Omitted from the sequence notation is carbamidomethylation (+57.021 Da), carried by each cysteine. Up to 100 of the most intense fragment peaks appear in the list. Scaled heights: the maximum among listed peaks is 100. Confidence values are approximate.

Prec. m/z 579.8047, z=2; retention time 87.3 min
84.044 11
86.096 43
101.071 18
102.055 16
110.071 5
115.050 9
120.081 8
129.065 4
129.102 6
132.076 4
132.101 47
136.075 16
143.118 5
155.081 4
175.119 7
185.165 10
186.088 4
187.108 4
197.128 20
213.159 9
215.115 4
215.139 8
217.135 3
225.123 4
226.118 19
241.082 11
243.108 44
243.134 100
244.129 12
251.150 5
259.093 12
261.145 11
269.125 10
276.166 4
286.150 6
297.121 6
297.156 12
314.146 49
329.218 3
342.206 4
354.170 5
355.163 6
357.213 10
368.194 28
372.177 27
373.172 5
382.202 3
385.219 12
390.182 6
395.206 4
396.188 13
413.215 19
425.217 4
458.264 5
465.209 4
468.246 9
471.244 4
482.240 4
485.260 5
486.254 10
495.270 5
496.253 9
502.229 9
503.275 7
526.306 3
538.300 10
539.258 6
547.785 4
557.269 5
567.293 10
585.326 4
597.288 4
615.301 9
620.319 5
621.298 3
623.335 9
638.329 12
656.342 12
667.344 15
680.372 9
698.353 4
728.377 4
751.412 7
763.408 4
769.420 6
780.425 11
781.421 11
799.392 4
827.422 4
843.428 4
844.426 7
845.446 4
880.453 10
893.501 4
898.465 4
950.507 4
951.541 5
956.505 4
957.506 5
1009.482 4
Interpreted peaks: 132.10 is y1 +L | 261.15 is y2 +E | 390.18 is y3 +E | 503.28 is y4 +L | 845.45 is y8 | 115.05 is b2 +GG | 243.11 is b3 +Q | 314.15 is b4 +A | 413.22 is b5 +V | 557.27 is b7 +GS | 656.34 is b8 +V | 769.42 is b9 +L | 898.47 is b10 +E | 243.13 is y2-H2O | 372.18 is y3-H2O | 485.26 is y4-H2O | 728.38 is y7-H2O | 297.12 is b4-NH3 | 395.21 is b5-H2O | 396.19 is b5-NH3 | 539.26 is b7-H2O | 638.33 is b8-H2O | 751.41 is b9-H2O | 880.45 is b10-H2O | 1009.48 is b11-H2O | 215.12 is a3 | 286.15 is a4 | 385.22 is a5 | 185.17 is int VL-CO | 186.09 is int GQ | 187.11 is int SV | 213.16 is int VL | 226.12 is int VGS-H2O | 241.08 is int EE-H2O | 244.13 is int VGS | 259.09 is int EE | 342.21 is int VLE | 357.21 is int GSVL | 471.24 is int VLEE | 84.04 is imm E-H2O | 86.10 is imm L/I | 101.07 is imm Q | 102.06 is imm E
Proposed sequence: GGQAVGSVLEEL - near certain, 99%
Modifications: none
Formula: C49H83N13O19
Monoisotopic mass: 1157.5928 Da
Intensity explained: 61%
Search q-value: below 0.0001
Taxon: Toxoplasma gondii
Observed mass: 1157.595 Da
Likely also present: HLLMQYGLIEYVTR [z=3] - 175.12 is y1 | 251.15 is b2 | 276.17 is y2 | 538.30 is y4 | 623.34 is b5 | 667.34 is y5 | 780.43 is y6 | 956.51 is b8

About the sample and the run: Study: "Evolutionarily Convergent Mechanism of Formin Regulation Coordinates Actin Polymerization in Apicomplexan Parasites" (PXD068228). Sample species: Toxoplasma gondii ME49. The sample: strain: ME49; extract: in-gel tryptic digest. Enzyme: trypsin. Instrument of acquisition: Orbitrap Eclipse.